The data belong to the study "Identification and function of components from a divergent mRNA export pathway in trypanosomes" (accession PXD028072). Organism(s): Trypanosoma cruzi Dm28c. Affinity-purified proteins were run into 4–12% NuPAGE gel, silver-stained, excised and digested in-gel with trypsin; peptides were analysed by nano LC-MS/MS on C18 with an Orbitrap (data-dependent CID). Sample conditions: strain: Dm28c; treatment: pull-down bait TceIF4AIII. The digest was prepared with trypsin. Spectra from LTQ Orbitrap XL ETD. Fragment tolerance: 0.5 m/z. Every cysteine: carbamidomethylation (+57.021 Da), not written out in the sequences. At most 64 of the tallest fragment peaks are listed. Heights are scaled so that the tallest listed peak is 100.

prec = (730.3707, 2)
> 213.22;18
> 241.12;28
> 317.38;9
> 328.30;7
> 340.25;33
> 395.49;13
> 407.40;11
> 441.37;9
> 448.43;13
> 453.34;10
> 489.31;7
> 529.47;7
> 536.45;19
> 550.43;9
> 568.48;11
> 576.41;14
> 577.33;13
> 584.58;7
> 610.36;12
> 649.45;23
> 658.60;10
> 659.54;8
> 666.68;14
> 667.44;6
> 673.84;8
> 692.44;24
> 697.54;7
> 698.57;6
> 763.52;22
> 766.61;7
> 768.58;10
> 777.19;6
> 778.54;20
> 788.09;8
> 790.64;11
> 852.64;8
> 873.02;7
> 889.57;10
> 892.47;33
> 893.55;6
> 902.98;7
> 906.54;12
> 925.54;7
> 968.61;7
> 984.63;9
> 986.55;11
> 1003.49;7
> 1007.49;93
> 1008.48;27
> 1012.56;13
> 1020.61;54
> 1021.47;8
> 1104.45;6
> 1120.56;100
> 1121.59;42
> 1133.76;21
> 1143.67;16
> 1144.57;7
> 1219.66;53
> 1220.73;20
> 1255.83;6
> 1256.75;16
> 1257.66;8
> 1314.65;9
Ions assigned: 317.38: y3, 448.43: y4, 577.33: y5, 692.44: y6, 763.52: y7, 892.47: y8, 1007.49: y9, 1120.56: y10, 1219.66: y11, 610.36: y11++, 241.12: b2, 340.25: b3, 453.34: b4, 568.48: b5, 697.54: b6, 768.58: b7, 1012.56: b9, 1143.67: b10, 1256.75: b11, 550.43: b5-H2O, 213.22: a2, 893.55: y8 isotope, 1008.48: y9 isotope, 1121.59: y10 isotope, 1144.57: b10 isotope, 1220.73: y11 isotope, 1257.66: b11 isotope
Candidates:
  (+26.02)-TLVLDEADEMLGK (confidence 75%)
  other (confidence 25%)
Measured neutral mass: 1458.727 Da